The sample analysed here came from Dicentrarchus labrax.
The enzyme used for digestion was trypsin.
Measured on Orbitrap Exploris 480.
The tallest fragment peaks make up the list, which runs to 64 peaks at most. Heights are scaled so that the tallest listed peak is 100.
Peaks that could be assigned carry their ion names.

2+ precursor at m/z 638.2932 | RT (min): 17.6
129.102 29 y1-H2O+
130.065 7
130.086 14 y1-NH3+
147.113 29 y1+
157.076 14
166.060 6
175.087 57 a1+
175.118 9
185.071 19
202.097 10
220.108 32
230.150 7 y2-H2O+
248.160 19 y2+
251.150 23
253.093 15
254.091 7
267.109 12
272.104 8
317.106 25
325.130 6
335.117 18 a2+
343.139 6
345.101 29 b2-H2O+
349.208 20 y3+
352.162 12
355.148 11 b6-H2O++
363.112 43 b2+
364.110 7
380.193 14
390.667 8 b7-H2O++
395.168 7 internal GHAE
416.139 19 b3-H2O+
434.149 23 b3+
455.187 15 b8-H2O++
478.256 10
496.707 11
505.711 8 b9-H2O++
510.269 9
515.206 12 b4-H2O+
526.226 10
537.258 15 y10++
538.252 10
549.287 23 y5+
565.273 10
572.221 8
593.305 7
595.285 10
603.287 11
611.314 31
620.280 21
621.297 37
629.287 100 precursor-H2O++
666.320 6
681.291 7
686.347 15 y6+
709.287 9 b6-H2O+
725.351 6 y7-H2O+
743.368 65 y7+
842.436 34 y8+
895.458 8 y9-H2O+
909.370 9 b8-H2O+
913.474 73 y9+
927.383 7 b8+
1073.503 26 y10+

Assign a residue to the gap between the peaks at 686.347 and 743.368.
The spacing comes out at 57.021. That corresponds to glycine (G), residue mass 57.021.

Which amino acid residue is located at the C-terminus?
K (lysine).

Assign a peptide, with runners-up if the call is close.
W[Oxidation]C[Carbamidomethyl]AVGHAETTK [90%]

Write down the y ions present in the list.
y1, y2, y3, y5, y6, y7, y8, y9 and y10.

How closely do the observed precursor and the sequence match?
From the calculated m/z, 638.2930, an error of +0.4 ppm follows.